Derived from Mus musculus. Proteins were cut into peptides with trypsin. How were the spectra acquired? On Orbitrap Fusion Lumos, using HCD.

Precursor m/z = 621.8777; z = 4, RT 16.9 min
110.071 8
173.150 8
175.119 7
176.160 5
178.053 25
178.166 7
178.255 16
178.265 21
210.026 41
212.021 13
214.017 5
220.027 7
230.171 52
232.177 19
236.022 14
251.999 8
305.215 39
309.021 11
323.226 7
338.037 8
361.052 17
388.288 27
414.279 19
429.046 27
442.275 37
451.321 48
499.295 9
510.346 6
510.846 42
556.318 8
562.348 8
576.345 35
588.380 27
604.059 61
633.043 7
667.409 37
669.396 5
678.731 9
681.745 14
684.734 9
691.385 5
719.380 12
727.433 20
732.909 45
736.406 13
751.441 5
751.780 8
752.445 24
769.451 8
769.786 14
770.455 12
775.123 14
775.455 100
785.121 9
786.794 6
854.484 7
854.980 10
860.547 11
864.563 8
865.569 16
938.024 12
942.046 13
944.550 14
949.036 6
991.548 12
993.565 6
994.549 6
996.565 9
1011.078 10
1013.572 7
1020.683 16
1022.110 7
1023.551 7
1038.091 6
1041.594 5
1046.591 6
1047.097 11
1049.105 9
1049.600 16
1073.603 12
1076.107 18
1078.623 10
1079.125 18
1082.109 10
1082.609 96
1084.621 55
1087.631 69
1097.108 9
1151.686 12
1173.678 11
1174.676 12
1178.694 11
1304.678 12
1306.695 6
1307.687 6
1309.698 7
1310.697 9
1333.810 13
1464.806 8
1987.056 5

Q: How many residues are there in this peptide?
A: The peptide is 11 residues long.

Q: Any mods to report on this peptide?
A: Yes, this peptide carries a TMTpro tag on the N-terminus, a TMTpro tag on K5, a TMTpro tag on K9 and a TMTpro tag on K11.

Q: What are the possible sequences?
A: (tmtpro)-HGGYK(tmtpro)PTDK(tmtpro)HK(tmtpro)
Match confidence: 99%

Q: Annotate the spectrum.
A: 110.071 = imm H; 305.215 = cleaved tag; 414.279 = a1; 442.275 = b1; 451.321 = y1; 499.295 = b2; 510.846 = y3++; 556.318 = b3; 576.345 = b5++; 588.380 = y2; 633.043 = b9+++; 667.409 = y6++; 678.731 = b10+++; 681.745 = y10+++; 691.385 = a4; 719.380 = b4; 732.909 = b8++; 1020.683 = y3; 1022.110 = y10++; 1151.686 = b5; 1333.810 = y6; 1464.806 = b8